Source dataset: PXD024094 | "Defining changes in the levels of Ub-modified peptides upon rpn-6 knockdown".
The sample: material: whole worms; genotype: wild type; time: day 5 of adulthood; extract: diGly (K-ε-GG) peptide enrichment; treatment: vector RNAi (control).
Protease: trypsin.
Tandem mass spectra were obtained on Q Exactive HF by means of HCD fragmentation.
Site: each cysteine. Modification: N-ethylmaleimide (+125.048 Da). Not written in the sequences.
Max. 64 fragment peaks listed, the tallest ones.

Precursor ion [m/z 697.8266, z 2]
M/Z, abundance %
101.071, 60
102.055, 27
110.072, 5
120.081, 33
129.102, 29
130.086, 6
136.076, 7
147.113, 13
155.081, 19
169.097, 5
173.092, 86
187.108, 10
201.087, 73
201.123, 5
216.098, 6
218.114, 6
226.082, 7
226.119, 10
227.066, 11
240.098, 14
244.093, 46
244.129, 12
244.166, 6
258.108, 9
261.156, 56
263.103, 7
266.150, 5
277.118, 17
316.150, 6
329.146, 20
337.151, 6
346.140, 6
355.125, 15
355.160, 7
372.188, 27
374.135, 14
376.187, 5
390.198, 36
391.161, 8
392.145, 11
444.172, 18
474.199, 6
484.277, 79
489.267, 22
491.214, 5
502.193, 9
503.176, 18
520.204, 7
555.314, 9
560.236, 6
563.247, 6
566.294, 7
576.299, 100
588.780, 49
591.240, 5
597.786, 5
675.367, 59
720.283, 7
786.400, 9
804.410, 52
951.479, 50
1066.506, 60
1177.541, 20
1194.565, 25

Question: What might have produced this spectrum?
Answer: AEQDFEVSVENK
Probability correct: 0.99

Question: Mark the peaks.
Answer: 147.113 = y1; 261.156 = y2; 390.198 = y3; 489.267 = y4; 576.299 = y5; 675.367 = y6; 804.410 = y7; 951.479 = y8; 1066.506 = y9; 1194.565 = y10; 597.786 = y10^2; 201.087 = b2; 329.146 = b3; 444.172 = b4; 591.240 = b5; 720.283 = b6; 129.102 = y1-18; 130.086 = y1-17; 244.129 = y2-17; 372.188 = y3-18; 786.400 = y7-18; 1177.541 = y10-17; 588.780 = y10-18^2; 173.092 = a2; 563.247 = a5; 169.097 = int(VS-18); 187.108 = int(VS); 216.098 = int(QD-28); 240.098 = int(EQ-18); 244.093 = int(QD); 258.108 = int(EQ); 263.103 = int(DF); 277.118 = int(FE); 316.150 = int(EVS); 374.135 = int(DFE-18); 376.187 = int(FEV); 391.161 = int(QDF); 392.145 = int(DFE); 491.214 = int(DFEV); 520.204 = int(EQDF); 101.071 = Imm-Q; 102.055 = Imm-E; 120.081 = Imm-F

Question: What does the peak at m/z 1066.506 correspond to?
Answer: For m/z 1066.506, the assignment is y9: the last 9 residues (DFEVSVENK), charge 1+.

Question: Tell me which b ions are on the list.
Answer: b2, b3, b4, b5 and b6.

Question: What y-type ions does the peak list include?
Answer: y1, y2, y3, y4, y5, y6, y7, y8, y9 and y10.